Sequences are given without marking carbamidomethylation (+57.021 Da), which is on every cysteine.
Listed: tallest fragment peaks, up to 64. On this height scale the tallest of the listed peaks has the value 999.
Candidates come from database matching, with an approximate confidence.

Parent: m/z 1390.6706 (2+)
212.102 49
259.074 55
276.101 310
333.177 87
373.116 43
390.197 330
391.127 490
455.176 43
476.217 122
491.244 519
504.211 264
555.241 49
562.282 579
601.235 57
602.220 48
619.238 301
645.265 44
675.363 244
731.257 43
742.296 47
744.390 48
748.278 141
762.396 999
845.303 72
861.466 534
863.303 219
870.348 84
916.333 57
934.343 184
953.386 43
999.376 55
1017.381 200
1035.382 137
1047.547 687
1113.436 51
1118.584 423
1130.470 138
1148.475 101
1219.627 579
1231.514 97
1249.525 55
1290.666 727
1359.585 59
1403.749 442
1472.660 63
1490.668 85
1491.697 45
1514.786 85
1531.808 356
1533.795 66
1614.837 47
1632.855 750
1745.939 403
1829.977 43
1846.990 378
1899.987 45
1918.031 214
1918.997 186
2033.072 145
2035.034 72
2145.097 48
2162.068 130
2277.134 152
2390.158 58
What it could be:
- M[Oxidation]QDLDEDATLTQLATAWVSLATGGEK - very high
Elemental formula: C118H190N30O45S
Calculated mass: 2779.3222 Da
Precursor mass error: +1.6 ppm
Matched intensity: 90%
Bonds covered: 22 of 25
Protein match: Coatomer subunit epsilon (COPE, O14579)
Species: Homo sapiens
Observed mass: 2779.327 Da
Peak labels: 212.102 b2-CH4SO, 259.074 b2-NH3, 276.101 b2, 333.177 y3, 373.116 b3-H2O, 390.197 y4, 391.127 b3, 476.217 a4, 491.244 y5, 504.211 b4, 555.241 b5-CH4SO, 562.282 y6, 619.238 b5, 675.363 y7, 731.257 b6-NH3, 744.390 y8-H2O, 748.278 b6, 762.396 y8, 845.303 b7-H2O, 861.466 y9, 863.303 b7, 870.348 b8-CH4SO, 916.333 b8-H2O, 934.343 b8, 1017.381 b9-H2O, 1035.382 b9, 1047.547 y10, 1118.584 y11, 1130.470 b10-H2O, 1148.475 b10, 1219.627 y12, 1231.514 b11-H2O, 1249.525 b11, 1290.666 y13, 1403.749 y14, 1472.660 b13-H2O, 1490.668 b13, 1514.786 y15-NH3, 1531.808 y15, 1614.837 y16-H2O, 1632.855 y16, 1745.939 y17, 1846.990 y18, 1918.031 y19, 2277.134 y22

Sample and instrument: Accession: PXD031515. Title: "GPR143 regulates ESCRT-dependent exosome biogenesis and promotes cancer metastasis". The sample is from Homo sapiens. The data come from Q Exactive.